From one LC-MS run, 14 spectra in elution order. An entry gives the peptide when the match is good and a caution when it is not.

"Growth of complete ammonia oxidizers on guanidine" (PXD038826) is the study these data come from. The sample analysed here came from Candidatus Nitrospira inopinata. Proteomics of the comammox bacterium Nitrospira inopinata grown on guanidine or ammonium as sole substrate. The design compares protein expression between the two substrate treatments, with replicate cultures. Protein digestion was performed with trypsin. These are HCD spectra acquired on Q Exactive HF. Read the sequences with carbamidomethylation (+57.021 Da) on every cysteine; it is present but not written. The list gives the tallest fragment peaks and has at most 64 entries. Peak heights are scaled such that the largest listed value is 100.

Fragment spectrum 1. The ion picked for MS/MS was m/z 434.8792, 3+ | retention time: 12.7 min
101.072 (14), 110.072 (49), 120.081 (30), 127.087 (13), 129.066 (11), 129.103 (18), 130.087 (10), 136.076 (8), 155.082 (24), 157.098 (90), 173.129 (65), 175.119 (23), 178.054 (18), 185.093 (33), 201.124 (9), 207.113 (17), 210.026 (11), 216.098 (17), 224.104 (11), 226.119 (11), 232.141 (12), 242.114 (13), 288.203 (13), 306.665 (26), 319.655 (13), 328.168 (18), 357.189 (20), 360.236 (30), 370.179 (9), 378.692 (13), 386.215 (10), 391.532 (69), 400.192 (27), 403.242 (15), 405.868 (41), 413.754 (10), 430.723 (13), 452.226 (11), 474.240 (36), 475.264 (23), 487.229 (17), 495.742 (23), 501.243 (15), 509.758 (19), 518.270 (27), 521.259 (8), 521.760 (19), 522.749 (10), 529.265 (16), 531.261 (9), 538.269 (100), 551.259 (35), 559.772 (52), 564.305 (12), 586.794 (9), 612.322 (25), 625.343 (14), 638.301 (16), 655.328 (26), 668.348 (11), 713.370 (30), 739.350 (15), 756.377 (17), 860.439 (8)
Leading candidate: SPGASFTHDK(+43.01)GR
Conf.: strong
Interpreted peaks: int(GA-CO) (101.072); imm(H) (110.072); imm(F) (120.081); int(PG-CO) (127.087); int(GA) (129.066); int(PG) (155.082); a2 (157.098); y1 (175.119); b2 (185.093); int(GAS) (216.098); b3-H2O (224.104); int(PGA) (226.119); y2 (232.141); b3 (242.114); y5-NH3^2 (319.655); y5^2 (328.168); y6-NH3^2 (370.179); y6^2 (378.692); y3-NH3 (386.215); y3 (403.242); y11^3 (405.868); y7^2 (452.226); y8-NH3^2 (487.229); y8^2 (495.742); y4-NH3 (501.243); y4 (518.270); y9-NH3^2 (522.749); y9^2 (531.261); y10-NH3^2 (551.259); y10^2 (559.772); y5-NH3 (638.301); y5 (655.328); y6-NH3 (739.350); y6 (756.377)

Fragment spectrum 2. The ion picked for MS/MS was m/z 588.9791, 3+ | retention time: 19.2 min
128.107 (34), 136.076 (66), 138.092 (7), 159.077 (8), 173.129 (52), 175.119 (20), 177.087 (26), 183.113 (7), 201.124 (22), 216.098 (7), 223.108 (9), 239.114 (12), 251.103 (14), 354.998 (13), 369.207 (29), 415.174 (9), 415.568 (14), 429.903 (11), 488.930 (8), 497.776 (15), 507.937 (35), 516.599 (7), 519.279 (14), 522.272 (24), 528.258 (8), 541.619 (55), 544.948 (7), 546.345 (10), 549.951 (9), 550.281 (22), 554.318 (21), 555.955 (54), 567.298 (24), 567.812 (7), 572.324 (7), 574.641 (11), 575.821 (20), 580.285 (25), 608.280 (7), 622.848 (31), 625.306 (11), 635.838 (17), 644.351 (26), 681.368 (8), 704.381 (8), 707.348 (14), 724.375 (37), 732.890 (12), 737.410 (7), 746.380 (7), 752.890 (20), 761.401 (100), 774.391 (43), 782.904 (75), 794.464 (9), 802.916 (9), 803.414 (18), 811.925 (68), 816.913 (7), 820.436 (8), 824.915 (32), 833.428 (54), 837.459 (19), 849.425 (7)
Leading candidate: unknown

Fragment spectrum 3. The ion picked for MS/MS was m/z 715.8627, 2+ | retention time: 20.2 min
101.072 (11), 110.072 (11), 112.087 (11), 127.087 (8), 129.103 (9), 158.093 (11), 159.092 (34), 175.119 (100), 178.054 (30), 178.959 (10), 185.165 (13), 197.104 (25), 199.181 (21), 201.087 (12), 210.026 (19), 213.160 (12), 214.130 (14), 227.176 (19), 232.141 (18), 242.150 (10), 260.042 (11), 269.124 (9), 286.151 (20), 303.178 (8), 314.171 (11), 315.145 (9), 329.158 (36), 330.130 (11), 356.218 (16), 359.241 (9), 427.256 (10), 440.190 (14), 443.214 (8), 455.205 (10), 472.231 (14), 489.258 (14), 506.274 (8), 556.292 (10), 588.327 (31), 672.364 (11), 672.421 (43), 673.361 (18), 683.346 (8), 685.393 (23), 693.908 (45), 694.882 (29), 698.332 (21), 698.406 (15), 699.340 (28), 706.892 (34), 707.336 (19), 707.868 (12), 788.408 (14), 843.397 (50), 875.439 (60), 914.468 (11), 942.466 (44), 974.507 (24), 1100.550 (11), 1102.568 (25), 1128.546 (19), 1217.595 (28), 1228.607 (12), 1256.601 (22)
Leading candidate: GRDQVSAEVWQR
Conf.: very strong
Interpreted peaks: imm(Q) (101.072); imm(R-NH3) (112.087); y1-NH3 (158.093); imm(W) (159.092); y1 (175.119); b2-NH3 (197.104); int(AE) (201.087); b2 (214.130); y2-NH3 (286.151); y2 (303.178); int(WQ) (315.145); b3 (329.158); b4-NH3 (440.190); y3-NH3 (472.231); y3 (489.258); y4 (588.327); y6 (788.408); b8 (843.397); y7 (875.439); a9 (914.468); b9 (942.466); y8 (974.507); a10 (1100.550); y9 (1102.568); b10 (1128.546); y10 (1217.595); a11 (1228.607); b11 (1256.601)

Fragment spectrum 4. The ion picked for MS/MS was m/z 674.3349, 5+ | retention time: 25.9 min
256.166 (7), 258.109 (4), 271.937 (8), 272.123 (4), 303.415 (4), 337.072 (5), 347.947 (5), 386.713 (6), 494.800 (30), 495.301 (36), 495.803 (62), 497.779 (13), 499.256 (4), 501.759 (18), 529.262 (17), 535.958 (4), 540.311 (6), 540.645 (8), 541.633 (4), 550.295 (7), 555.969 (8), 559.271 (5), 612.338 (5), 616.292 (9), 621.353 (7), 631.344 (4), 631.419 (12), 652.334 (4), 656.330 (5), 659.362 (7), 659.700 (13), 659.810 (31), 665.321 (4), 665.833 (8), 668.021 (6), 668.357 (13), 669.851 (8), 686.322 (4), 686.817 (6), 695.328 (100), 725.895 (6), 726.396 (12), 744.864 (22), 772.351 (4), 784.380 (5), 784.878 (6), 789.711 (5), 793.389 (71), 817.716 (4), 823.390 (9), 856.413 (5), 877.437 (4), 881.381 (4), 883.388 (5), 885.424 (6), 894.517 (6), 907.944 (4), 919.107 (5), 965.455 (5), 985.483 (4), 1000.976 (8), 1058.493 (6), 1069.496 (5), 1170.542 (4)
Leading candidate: ALAEGGLTSVTTAGHADTQPVASNDTEAGRAQNR with an M+1 precursor
Conf.: very strong
Interpreted peaks: b3 (256.166); int(AEG) (258.109); y7^2 (386.713); b6 (499.256); y9^2 (501.759); y15^3 (529.262); y10^2 (559.271); b7 (612.338); y11^2 (616.292); y12^2 (659.810); y13-H2O^2 (686.322); y13-NH3^2 (686.817); y13^2 (695.328); y14^2 (744.864); y15-H2O^2 (784.380); y15-NH3^2 (784.878); y23^3 (789.711); y15^2 (793.389); y24^3 (823.390); y25^3 (856.413); y26^3 (885.424); y17^2 (907.944); y27^3 (919.107); y18^2 (965.455); y9-NH3 (985.483); y19^2 (1000.976); y20^2 (1069.496)

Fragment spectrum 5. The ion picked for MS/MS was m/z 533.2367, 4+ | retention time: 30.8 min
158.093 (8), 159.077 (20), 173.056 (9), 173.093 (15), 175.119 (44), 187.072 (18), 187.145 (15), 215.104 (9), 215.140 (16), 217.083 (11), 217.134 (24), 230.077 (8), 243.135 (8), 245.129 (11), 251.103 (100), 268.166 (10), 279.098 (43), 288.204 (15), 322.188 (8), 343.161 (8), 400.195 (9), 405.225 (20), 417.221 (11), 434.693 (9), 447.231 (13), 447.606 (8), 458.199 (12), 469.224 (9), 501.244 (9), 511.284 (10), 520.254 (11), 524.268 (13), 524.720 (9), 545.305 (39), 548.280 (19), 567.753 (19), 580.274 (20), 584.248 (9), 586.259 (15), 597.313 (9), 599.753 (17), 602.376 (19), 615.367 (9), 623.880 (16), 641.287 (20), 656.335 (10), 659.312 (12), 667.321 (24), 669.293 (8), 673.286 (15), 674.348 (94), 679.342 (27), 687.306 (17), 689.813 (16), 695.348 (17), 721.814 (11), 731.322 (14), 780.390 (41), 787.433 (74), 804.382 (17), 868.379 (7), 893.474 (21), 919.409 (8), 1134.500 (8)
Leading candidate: GEDRQTPFTNDHFDFM(+15.99)R with an M+1 precursor
Conf.: very strong
Interpreted peaks: y1-NH3 (158.093); a2 (159.077); y1 (175.119); b2 (187.072); y3-CH4SO (405.225); y6^2 (434.693); b4 (458.199); y3 (469.224); y4-CH4SO (520.254); y9-CH4SO^2 (567.753); y4 (584.248); b5 (586.259); y9^2 (599.753); y10-CH4SO^2 (641.287); a6 (659.312); y5-CH4SO (667.321); b6-H2O (669.293); y10^2 (673.286); b6 (687.306); y11-CH4SO^2 (689.813); y11^2 (721.814); y5 (731.322); y6-CH4SO (804.382); y6 (868.379); y7-CH4SO (919.409); y9-CH4SO (1134.500)

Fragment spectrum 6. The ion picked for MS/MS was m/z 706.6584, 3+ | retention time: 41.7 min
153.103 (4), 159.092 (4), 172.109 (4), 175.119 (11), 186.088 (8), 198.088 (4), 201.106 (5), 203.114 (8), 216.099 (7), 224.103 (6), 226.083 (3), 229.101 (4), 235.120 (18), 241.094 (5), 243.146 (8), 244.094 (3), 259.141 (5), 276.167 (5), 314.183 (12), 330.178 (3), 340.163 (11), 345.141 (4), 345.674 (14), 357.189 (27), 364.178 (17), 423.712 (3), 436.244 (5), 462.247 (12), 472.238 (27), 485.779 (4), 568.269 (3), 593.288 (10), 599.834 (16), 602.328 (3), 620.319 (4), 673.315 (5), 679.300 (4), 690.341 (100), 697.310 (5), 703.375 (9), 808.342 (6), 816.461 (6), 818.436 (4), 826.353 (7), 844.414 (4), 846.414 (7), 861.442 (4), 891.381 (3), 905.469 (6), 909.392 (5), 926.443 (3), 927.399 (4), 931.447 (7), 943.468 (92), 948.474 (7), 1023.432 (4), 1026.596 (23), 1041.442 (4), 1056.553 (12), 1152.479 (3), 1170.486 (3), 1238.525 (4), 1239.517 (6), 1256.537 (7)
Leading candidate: HPFWEETNESK(+43.01)PMWTR
Conf.: strong
Interpreted peaks: imm(W) (159.092); y1 (175.119); int(TN-H2O) (198.088); int(PM-CO) (201.106); int(TN) (216.099); int(NE-H2O) (226.083); int(PM) (229.101); b2 (235.120); int(NE) (244.094); y2-NH3 (259.141); y2 (276.167); int(ETN) (345.141); y5^2 (345.674); b3-H2O (364.178); y3 (462.247); b4 (568.269); y4 (593.288); y5-NH3 (673.315); b5-H2O (679.300); y5 (690.341); b5 (697.310); b6-H2O (808.342); b6 (826.353); y6-NH3 (844.414); y6 (861.442); b7-H2O (909.392); b7 (927.399); y7-NH3 (931.447); y7 (948.474); b8-H2O (1023.432); b8 (1041.442); b9-H2O (1152.479); b9 (1170.486); b10-H2O (1239.517)

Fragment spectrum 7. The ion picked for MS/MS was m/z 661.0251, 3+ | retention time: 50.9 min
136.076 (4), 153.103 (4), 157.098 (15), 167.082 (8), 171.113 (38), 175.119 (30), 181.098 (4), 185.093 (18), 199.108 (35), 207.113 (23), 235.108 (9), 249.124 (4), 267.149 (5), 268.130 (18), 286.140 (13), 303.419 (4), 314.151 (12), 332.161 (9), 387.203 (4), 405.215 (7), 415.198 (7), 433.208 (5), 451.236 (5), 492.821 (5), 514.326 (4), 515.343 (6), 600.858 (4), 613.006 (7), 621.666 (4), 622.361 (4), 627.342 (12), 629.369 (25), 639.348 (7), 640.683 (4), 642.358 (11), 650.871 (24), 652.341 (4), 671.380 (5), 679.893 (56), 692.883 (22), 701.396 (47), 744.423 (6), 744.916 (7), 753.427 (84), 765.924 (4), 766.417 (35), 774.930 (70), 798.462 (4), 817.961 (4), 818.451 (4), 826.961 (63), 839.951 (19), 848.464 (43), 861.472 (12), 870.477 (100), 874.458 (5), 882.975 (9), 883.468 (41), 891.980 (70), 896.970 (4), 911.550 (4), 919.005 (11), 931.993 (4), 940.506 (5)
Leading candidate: TPSFFTGSEVIK(+43.01)EAIRR
Conf.: strong
Interpreted peaks: int(PS-CO) (157.098); int(PS-H2O) (167.082); a2 (171.113); y1 (175.119); b2-H2O (181.098); int(PS) (185.093); b2 (199.108); int(SF-CO) (207.113); int(SF) (235.108); int(FT) (249.124); b3-H2O (268.130); b3 (286.140); int(PSF-H2O) (314.151); int(PSF) (332.161); a4 (405.215); b4-H2O (415.198); b4 (433.208); y8^2 (514.326); y4 (515.343); y10^2 (622.361); y16^3 (627.342); y11-NH3^2 (642.358); y11^2 (650.871); y12-NH3^2 (692.883); y12^2 (701.396); y13-H2O^2 (765.924); y13-NH3^2 (766.417); y13^2 (774.930); y6-NH3 (798.462); y14-NH3^2 (839.951); y14^2 (848.464); y15-H2O^2 (882.975); y15-NH3^2 (883.468); y15^2 (891.980); y7-NH3 (911.550); y16-NH3^2 (931.993); y16^2 (940.506)

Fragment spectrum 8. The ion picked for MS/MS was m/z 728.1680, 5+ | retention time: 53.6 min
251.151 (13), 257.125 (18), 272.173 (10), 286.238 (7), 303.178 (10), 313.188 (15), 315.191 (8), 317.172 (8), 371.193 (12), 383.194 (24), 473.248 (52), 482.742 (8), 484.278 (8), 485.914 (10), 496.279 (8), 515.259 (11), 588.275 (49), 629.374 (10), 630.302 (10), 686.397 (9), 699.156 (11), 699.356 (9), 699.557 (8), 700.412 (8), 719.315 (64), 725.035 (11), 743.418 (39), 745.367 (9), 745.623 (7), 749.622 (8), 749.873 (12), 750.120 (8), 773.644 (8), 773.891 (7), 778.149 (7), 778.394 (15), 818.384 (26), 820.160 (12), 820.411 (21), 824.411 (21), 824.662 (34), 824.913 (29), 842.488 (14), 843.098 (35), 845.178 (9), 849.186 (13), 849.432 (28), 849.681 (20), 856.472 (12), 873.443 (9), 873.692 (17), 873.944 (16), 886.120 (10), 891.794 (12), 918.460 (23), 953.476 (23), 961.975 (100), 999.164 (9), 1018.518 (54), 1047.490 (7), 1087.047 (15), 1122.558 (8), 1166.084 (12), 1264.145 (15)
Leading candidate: SGPVADIHTTEPVSAHISGSFREIVTQVMDSNPR with an M+2 precursor
Conf.: strong
Interpreted peaks: int(IH) (251.151); y2 (272.173); int(PVAD) (383.194); y4 (473.248); int(PVADI) (496.279); y5 (588.275); y6 (719.315); y19^3 (725.035); y7 (818.384); y23^3 (843.098); y24^3 (886.120); y16^2 (918.460); y26^3 (953.476); y17^2 (961.975); y27^3 (999.164); y18^2 (1018.518); y9 (1047.490); y19^2 (1087.047); y20^2 (1122.558); y21^2 (1166.084); y23^2 (1264.145)

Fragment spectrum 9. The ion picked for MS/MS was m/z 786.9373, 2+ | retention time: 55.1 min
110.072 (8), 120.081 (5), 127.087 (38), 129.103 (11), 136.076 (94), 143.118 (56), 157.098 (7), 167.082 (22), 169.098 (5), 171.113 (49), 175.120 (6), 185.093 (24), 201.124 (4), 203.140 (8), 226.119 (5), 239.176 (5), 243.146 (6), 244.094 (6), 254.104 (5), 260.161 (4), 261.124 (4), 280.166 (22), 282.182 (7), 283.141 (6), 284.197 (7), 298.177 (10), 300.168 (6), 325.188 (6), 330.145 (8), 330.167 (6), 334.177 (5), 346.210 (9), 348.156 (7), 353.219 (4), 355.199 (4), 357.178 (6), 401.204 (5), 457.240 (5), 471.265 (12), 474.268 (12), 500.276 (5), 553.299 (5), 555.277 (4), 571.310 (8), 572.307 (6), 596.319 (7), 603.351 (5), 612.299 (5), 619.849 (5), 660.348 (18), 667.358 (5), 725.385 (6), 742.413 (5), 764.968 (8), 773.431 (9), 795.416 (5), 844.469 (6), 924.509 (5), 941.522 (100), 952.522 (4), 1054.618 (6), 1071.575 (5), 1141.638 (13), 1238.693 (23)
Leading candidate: GIYPSLPALWQAGAK with an M+1 precursor
Conf.: very strong
Interpreted peaks: y1-H2O (129.103); imm(Y) (136.076); a2 (143.118); int(PS-CO) (157.098); int(PS-H2O) (167.082); int(PA) (169.098); b2 (171.113); int(PS) (185.093); y2-NH3 (201.124); int(YP) (261.124); int(PSL-H2O) (280.166); int(LPA) (282.182); int(PSL) (298.177); int(YPS-H2O) (330.145); b3 (334.177); y4 (346.210); int(YPS) (348.156); y5-NH3 (457.240); y9^2 (471.265); y5 (474.268); int(PALWQ) (596.319); y12^2 (619.849); y6 (660.348); int(PALWQA) (667.358); y7 (773.431); y8 (844.469); y9 (941.522); y11 (1141.638); y12 (1238.693)

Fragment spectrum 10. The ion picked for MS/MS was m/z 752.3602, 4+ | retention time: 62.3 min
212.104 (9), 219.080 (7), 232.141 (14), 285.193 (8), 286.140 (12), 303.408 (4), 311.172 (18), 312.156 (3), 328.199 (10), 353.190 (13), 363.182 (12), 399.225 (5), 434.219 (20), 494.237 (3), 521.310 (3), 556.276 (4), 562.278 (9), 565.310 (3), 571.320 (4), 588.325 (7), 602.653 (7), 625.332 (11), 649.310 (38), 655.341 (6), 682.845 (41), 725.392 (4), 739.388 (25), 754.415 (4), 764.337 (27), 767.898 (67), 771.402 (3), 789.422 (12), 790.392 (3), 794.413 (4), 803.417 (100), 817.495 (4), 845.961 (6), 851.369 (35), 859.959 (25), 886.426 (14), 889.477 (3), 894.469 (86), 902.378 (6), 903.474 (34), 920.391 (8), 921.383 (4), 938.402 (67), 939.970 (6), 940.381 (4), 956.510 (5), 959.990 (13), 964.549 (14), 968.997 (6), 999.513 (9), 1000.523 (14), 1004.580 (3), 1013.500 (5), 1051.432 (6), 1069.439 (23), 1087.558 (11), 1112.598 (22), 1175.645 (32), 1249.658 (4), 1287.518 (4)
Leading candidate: RETIAAEDILHDLGAISMMSSDSQAMGR with an M+1 precursor
Conf.: very strong
Interpreted peaks: int(SM) (219.080); y2 (232.141); int(DLG) (286.140); y3 (363.182); y4 (434.219); y5 (562.278); b5 (571.320); b17^3 (602.653); b11^2 (625.332); y6 (649.310); b12^2 (682.845); b13^2 (739.388); y7 (764.337); b14^2 (767.898); b7 (771.402); b15-H2O^2 (794.413); b15^2 (803.417); y8 (851.369); b16^2 (859.959); b8 (886.426); b17-H2O^2 (894.469); b17^2 (903.474); y9-H2O (920.391); y9-NH3 (921.383); y9 (938.402); b18-H2O^2 (959.990); b18^2 (968.997); b9 (999.513); b9 13C (1000.523); y10-H2O (1051.432); y10 (1069.439); b10 (1112.598); b11 (1249.658); y12 (1287.518)

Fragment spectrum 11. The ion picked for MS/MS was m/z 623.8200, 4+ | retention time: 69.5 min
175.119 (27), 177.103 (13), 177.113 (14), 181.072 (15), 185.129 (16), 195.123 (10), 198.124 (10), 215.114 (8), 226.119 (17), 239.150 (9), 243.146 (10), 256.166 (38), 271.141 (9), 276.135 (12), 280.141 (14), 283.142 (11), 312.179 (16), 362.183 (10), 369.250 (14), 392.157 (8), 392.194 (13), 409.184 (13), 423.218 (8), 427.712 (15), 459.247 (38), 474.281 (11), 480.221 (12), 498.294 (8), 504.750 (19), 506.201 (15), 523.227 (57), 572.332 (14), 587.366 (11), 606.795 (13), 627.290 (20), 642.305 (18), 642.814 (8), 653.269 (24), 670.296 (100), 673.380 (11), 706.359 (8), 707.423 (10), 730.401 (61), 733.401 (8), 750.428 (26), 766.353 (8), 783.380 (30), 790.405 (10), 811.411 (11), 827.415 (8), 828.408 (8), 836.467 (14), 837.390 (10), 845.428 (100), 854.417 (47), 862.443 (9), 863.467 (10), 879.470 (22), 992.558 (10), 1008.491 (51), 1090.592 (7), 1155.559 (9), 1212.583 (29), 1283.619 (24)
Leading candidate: HVENFLNLARLGFFDGTTFHR with an M+1 precursor
Conf.: weak
Alternatives: HVENFLN(+0.98)LARLGFFDGTTFHR [very weak]
Interpreted peaks under the best match: y1 (175.119); y2 (312.179); b7^2 (427.712); y3 (459.247); b4 (480.221); b5 (627.290); b7-NH3 (837.390); b7 (854.417)

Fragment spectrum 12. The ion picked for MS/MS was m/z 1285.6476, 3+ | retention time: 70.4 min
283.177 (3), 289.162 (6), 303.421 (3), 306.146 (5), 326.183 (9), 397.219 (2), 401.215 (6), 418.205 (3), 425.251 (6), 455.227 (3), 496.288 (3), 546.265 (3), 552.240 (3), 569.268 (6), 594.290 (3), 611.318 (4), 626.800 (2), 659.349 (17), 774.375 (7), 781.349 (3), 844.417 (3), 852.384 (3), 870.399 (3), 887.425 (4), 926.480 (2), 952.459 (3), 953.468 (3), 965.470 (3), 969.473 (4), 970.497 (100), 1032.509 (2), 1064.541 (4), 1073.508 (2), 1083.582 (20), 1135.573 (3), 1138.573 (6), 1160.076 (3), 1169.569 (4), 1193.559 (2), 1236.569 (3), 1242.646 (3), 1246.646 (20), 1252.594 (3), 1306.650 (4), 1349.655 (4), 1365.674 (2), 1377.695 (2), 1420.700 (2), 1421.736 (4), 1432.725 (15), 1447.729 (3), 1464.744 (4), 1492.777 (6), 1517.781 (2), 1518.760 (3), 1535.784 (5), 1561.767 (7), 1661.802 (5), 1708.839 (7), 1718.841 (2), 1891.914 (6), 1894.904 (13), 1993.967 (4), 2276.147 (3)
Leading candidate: YAALIYNGYWFSPERELLQAAIDHAQQDVSGTAR with an M+1 precursor
Conf.: weak
Interpreted peaks: b3 (306.146); b4-H2O (401.215); y10 (1032.509); y11 (1169.569); y29^2 (1661.802)

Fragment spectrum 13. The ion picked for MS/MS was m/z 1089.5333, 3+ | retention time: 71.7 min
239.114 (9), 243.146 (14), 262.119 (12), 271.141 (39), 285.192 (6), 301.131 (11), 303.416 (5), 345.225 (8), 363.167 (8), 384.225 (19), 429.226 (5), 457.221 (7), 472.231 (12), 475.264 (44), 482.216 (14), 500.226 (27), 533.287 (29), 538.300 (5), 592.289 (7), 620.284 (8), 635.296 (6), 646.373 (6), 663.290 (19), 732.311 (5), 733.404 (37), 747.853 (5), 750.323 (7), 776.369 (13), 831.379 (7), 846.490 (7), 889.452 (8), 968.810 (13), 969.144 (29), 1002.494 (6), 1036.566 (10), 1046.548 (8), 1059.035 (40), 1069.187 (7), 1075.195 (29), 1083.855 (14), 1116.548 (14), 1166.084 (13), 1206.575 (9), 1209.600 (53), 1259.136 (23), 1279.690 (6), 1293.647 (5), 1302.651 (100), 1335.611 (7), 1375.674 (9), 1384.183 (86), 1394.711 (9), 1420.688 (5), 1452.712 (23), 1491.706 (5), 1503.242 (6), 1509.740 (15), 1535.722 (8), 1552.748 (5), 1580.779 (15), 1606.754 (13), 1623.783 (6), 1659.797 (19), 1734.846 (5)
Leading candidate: (+43.01)-AFTHYSVSVDSTRIPAGVEMWIWDATQR
Conf.: strong
Interpreted peaks: int(TH) (239.114); b2 (262.119); int(HY) (301.131); b3 (363.167); a4 (472.231); y4 (475.264); b4-H2O (482.216); b4 (500.226); a5 (635.296); b5 (663.290); b6-H2O (732.311); b13^2 (747.853); b6 (750.323); y6 (776.369); b7-H2O (831.379); y7 (889.452); y25^3 (968.810); y25^3 13C (969.144); y26^3 (1002.494); y18^2 (1059.035); prec-NH3^3 (1083.855); y19^2 (1116.548); y20^2 (1166.084); y9 (1206.575); y21^2 (1209.600); y22^2 (1259.136); y23-H2O^2 (1293.647); y23^2 (1302.651); y10 (1335.611); y24-NH3^2 (1375.674); y24^2 (1384.183); y25^2 (1452.712); y12 (1491.706); y26^2 (1503.242); y14 (1659.797)

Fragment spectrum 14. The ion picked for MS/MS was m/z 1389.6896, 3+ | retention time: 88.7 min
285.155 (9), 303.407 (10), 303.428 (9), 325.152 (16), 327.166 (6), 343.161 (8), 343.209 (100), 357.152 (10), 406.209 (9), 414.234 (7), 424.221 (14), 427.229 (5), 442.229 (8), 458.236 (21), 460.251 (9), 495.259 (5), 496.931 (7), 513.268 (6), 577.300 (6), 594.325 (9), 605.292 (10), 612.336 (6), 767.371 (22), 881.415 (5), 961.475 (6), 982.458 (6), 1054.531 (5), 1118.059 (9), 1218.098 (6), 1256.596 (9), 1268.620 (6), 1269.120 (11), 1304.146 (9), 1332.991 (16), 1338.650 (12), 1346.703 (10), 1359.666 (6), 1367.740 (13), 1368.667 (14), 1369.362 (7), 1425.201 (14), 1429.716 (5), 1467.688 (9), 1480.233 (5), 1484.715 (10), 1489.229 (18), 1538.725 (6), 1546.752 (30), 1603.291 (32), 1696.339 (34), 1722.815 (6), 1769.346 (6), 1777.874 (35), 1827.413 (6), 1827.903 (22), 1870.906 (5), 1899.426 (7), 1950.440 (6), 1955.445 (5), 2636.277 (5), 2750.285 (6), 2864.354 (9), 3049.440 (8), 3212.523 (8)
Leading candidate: VAPTGSVYWLDQIEATAEQLRDLAAEGLWTNPPDDPAR with an M+1 precursor
Conf.: very strong
Interpreted peaks: int(APTG) (327.166); int(PTGS) (343.161); y3 (343.209); int(QIEA) (442.229); y4 (458.236); b6-H2O (495.259); b6 (513.268); b7-H2O (594.325); int(PTGSVY) (605.292); b7 (612.336); y7 (767.371); y8 (881.415); b9 (961.475); y9 (982.458); y20^2 (1118.059); y22^2 (1218.098); y23^2 (1268.620); y23^2 13C (1269.120); y24^2 (1304.146); y12 (1338.650); y25-H2O^2 (1359.666); y25^2 (1368.667); y26^2 (1425.201); y13 (1467.688); y27-H2O^2 (1480.233); y27^2 (1489.229); y14 (1538.725); y28^2 (1546.752); y29^2 (1603.291); y30^2 (1696.339); y31-NH3^2 (1769.346); y31^2 (1777.874); y32^2 (1827.413); y32^2 13C (1827.903); y33^2 (1870.906); y34^2 (1899.426)